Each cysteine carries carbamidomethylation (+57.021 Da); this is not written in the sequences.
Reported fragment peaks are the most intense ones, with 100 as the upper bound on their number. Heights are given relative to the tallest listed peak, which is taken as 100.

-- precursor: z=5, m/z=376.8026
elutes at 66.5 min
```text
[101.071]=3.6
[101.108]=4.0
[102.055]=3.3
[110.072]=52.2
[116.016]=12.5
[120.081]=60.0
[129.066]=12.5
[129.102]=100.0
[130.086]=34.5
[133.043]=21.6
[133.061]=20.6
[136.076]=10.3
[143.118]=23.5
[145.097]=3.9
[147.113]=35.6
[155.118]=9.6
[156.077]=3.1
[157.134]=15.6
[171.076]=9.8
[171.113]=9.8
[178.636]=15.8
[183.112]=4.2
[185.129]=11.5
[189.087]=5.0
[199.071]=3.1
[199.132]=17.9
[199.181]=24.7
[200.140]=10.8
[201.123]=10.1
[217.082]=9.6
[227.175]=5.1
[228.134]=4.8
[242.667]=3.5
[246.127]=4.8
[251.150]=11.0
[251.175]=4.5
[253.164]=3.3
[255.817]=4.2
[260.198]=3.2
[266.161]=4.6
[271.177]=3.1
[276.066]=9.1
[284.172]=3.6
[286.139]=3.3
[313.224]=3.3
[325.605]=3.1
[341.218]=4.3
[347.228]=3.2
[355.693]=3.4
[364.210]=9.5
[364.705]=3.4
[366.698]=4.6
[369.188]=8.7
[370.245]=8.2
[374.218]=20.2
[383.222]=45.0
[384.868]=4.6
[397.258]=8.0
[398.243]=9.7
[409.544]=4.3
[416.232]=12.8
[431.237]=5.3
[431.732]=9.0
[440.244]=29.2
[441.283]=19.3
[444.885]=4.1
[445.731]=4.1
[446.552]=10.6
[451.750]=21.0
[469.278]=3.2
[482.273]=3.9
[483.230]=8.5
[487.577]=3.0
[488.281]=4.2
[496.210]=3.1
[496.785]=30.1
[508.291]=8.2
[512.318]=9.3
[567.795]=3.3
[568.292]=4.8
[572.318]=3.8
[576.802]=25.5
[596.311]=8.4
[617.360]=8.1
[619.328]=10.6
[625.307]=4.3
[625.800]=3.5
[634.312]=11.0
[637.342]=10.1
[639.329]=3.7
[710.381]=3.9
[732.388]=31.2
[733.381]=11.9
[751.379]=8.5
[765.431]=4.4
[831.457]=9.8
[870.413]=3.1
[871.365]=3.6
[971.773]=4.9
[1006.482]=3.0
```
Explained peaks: y1 (147.113), y2 (284.172), y3 (397.258), y3++ (199.132), y6 (765.431), y6++ (383.222), y6+++ (255.817), y7++ (440.244), y8++ (496.785), y9++ (576.802), y9+++ (384.868), y10++ (634.312), b2 (200.140), b3 (271.177), b5 (441.283), b6 (512.318), b8++ (364.705), y1-H2O (129.102), y1-NH3 (130.086), y2-H2O (266.161), y6-H2O++ (374.218), y7-H2O++ (431.237), y7-NH3++ (431.732), y9-H2O++ (567.795), y9-NH3++ (568.292), y10-H2O++ (625.307), y10-NH3++ (625.800), b2-NH3 (183.112), b3-H2O (253.164), b8-H2O (710.381), b8-H2O++ (355.693), b9-H2O (870.413), internal KAL (313.224), internal PRD (369.188), internal KALG (370.245), internal PRDL (482.273), internal NPRD (483.230), internal PRDLH (619.328), immonium K (101.108), immonium H (110.072), immonium C(cam) (133.043)
Likeliest peptide: AKALGATDCLNPRDLHK
How sure: 0.99
Mods: only the fixed ones
Calculated monoisotopic mass: 1878.9734 Da
Mass error: +1.7 ppm
Bonds covered: 12 of 16
Measured neutral mass: 1878.977 Da
Residues the ladder does not order: A1-K2, L4-G5, P12-D14

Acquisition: The analysed material came from Homo sapiens. Recorded for this sample: method: Q Exactive, LC-MS/MS. Digestion of the proteins employed trypsin. Fragmentation | HCD.